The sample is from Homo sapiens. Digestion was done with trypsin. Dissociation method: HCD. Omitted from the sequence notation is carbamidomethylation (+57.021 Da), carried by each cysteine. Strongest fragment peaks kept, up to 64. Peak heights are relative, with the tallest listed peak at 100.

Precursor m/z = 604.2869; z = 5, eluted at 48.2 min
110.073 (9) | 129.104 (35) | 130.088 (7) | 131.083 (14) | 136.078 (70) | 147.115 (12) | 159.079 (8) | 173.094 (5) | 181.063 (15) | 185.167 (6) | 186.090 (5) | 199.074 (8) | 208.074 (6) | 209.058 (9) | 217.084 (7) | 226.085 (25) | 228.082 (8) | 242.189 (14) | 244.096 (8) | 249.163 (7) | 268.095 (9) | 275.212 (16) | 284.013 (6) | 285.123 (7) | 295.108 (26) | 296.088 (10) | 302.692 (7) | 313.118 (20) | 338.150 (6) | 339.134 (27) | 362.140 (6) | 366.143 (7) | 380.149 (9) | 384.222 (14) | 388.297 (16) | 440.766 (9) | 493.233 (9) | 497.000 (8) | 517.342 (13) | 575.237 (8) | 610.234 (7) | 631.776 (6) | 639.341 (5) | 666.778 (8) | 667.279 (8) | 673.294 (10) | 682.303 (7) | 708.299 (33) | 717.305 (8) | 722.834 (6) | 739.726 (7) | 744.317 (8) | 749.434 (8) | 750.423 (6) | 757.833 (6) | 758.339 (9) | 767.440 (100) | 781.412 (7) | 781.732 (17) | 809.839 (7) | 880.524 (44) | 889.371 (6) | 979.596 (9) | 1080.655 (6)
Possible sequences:
  ENSANCPMMHQEHEELTVLYSELKK	high, 90%
Modifications: only the fixed ones
Molecular formula: C127H201N35O44S3
Calculated monoisotopic mass: 3016.3729 Da
Error: +8.4 ppm
Bond coverage: 9 of 24
Organism: Homo sapiens
Peak assignments:
- y1, 147.115
- y2, 275.212
- y3, 388.297
- y4, 517.342
- y5^2, 302.692
- y6, 767.440
- y6^2, 384.222
- y7, 880.524
- y7^2, 440.766
- y8, 979.596
- b2, 244.096
- y1-H2O, 129.104
- y1-NH3, 130.088
- y6-H2O, 749.434
- b2-H2O, 226.085
- b3-H2O, 313.118
- int SA-CO, 131.083
- int SA, 159.079
- int AN, 186.090
- int SE-H2O, 199.074
- int SE, 217.084
- int LK, 242.189
- int YSE-H2O, 362.140
- int YSE, 380.149
- int LYSE, 493.233
- immonium H, 110.073
- immonium Y, 136.078